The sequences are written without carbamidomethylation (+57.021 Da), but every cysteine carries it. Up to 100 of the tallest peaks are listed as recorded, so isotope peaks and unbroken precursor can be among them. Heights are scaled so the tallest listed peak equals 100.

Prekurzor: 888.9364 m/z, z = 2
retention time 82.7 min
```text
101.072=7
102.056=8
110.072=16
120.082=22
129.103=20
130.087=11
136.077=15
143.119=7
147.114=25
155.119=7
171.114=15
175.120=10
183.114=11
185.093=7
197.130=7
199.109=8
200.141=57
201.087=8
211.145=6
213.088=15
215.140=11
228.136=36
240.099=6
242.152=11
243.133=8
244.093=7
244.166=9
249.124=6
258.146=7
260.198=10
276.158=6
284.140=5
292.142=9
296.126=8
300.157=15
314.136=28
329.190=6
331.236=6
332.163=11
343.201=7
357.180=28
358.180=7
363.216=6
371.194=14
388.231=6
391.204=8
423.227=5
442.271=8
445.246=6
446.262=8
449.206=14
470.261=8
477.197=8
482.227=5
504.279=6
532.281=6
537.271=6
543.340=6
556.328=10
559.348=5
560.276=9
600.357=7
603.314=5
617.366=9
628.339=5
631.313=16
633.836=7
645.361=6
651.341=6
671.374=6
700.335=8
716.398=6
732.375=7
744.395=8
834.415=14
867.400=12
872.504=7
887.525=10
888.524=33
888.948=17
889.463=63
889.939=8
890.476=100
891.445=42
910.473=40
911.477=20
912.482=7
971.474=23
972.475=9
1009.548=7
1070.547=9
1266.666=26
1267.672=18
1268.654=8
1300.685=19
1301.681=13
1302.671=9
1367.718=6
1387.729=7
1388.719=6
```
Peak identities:
147.11: y1 +K
276.16: y2 +E
423.23: y3 +F
537.27: y4 +N
700.34: y5 +Y
910.47: y7 +PL
1009.55: y8 +V
1300.69: y11 +PGH
732.38: y12++ +Y
199.11: b2 +TP
314.14: b3 +D
477.20: b4 +Y
867.40: b8
129.10: y1-H2O
130.09: y1-NH3
258.15: y2-H2O
296.13: b3-H2O
171.11: a2
449.21: a4
292.14: PGH internal
102.06: imm E
110.07: imm H
120.08: imm F
136.08: imm Y
911.48: y7 M+1
912.48: y7 M+2
1301.68: y11 M+1
Peptide matches:
- TPDYPGHVPLYNFEK	secure, 99%
PTMs: none
Molecular formula: C84H117N19O24
Calculated monoisotopic mass: 1775.8519 Da
Error: +3.6 ppm
Explained intensity: 28%
Cleavages seen: 10 of 14
Protein: Ubiquinone biosynthesis protein COQ4, mitochondrial (COQ4, Q5AI44)
Location: 76-90
Residues the ladder does not order: T1-P2, P5-H7, P9-L10

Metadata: The material is from Candida albicans. Recorded for this sample: material: isolated mitochondria; extract: FASP trypsin digest. Peptides were generated by digestion with trypsin. Instrument and fragmentation method: LTQ Orbitrap Elite, HCD.